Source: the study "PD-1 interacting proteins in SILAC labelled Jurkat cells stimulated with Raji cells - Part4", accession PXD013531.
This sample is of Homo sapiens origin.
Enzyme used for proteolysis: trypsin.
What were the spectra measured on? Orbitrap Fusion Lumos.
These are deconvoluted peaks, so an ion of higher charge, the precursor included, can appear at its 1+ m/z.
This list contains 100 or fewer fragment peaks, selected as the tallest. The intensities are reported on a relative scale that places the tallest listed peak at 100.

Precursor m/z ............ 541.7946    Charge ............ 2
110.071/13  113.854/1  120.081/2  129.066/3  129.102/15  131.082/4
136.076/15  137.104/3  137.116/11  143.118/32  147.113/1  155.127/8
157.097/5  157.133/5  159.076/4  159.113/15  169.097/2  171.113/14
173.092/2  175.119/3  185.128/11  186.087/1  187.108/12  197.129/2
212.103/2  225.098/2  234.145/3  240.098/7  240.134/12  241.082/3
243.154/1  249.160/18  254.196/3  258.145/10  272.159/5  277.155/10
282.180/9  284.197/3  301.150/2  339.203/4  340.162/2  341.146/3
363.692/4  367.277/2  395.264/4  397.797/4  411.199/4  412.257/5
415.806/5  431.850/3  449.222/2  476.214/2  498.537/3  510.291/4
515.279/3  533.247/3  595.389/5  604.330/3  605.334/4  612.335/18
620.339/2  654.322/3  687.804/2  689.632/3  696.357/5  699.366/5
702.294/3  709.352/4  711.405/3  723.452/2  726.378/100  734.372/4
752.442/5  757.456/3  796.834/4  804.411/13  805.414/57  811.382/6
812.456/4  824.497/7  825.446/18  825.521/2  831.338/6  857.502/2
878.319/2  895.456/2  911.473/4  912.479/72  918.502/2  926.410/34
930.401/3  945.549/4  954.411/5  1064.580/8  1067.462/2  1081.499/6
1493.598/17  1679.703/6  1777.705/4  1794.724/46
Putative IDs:
1. GISVNAEQVR(+10.01) 0.99
Elemental formula: C38[13C]6H77N11[15N]4O16
Precursor mass error: -0.8 ppm
Explained intensity: 37%
Protein match: HEAT repeat-containing protein 1 (HEATR1, Q9H583)
Protein positions: 1153-1162
Protein's organism: Homo sapiens
Residues the ladder does not order: G1-I2, A6-E7
Marked peaks: 143.118 [a2], 171.113 [b2], 185.128 [y1], 240.134 [b3-H2O], 258.145 [b3], 284.197 [y2], 301.150 [int SVN], 339.203 [b4-H2O], 363.692 [y6²⁺], 412.257 [y3], 612.335 [y5], 709.352 [y6-NH3], 726.378 [y6], 825.446 [y7], 895.456 [y8-NH3], 912.479 [y8]